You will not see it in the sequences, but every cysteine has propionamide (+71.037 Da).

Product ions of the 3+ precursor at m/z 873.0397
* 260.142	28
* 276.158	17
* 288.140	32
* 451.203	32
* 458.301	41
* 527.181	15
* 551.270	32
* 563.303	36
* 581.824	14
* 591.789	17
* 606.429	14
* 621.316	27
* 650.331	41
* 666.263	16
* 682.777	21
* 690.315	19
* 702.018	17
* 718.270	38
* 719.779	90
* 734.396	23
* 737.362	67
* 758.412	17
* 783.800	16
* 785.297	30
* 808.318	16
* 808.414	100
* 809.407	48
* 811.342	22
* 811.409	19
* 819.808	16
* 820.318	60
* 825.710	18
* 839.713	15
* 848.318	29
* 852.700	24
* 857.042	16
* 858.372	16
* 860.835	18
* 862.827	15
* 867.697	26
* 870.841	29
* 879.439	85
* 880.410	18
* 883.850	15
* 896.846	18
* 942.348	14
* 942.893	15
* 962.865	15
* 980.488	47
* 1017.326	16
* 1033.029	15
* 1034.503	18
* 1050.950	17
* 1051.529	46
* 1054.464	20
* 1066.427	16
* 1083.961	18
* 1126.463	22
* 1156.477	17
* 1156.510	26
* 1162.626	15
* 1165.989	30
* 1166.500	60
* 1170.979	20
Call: LCYVALDFEQEMATAASSSSLEK and an iron(III) ion in place of three protons (+52.911 Da), position not fixed by the fragments, 90%
Observed mass: 2616.097 Da
Ions assigned:
- a2, 260.142
- y2, 276.158
- b2, 288.140
- b3, 451.203
- y5, 563.303
- y12(2+), 591.789
- b5, 621.316
- y6, 650.331
- y13(2+), 682.777
- b6, 734.396
- y7, 737.362
- y8, 808.414
- y9, 879.439
- y17(2+), 942.348
- y10, 980.488
- y11-17, 1034.503
- y11, 1051.529
- y20(2+), 1083.961
- y21-18(2+), 1156.477

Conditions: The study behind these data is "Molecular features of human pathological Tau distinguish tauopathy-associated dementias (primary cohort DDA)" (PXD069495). The sample was taken from Homo sapiens. The sample: material: cerebral cortex; clinical group: chronic traumatic encephalopathy; extract: sarkosyl-insoluble fraction. Enzyme used for proteolysis: trypsin. The experiment used timsTOF Pro as its mass spectrometer.